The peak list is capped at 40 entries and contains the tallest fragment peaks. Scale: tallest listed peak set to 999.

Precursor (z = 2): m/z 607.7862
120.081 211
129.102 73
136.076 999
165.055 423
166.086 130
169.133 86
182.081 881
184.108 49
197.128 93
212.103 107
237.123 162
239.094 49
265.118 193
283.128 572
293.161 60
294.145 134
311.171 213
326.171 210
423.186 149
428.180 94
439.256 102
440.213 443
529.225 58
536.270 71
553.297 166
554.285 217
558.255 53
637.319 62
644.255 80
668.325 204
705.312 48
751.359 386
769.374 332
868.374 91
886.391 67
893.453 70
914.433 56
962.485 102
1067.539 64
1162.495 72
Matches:
1. NPVEIDTYTY | 0.99
Modified residues: none; Calculated mass: 1213.5503 Da; Share of listed intensity explained: 79%; Backbone bonds with an ion: 8 of 9; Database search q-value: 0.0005; Protein match: Oxidative stress-induced growth inhibitor 2 (OSGIN2, Q9Y236); Precursor neutral mass: 1213.558 Da; Order not fixed by the main ion series: N1-P2
Identified fragments: 182.081: y1, 283.128: y2, 212.103: b2, 311.171: b3, 440.213: b4, 553.297: b5, 668.325: b6, 769.374: b7, 265.118: y2-H2O, 428.180: y3-H2O, 529.225: y4-H2O, 644.255: y5-H2O, 886.391: y7-H2O, 293.161: b3-H2O, 294.145: b3-NH3, 423.186: b4-NH3, 536.270: b5-NH3, 751.359: b7-H2O, 914.433: b8-H2O, 184.108: a2, 169.133: internal PV-CO, 197.128: internal PV, 326.171: internal PVE, 439.256: internal PVEI, 554.285: internal PVEID, 136.076: Y immonium

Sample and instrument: The sample under study is from Homo sapiens. Cryomilled cell lysis, HLA-I immunoaffinity purification with W6/32, acid elution, RP-HPLC fractionation pooled into 9 pools, iRT peptides spiked; DDA LC-MS/MS on Q Exactive Plus. Sample details: strain: C1R.B*35:01; material: B-lymphoblastoid cells; genotype: transfected with HLA-B*35:01; treatment: uninfected; extract: HLA class I peptides immunopurified with W6/32 antibody; fraction: pool 7. Enzyme: none (no digestion step).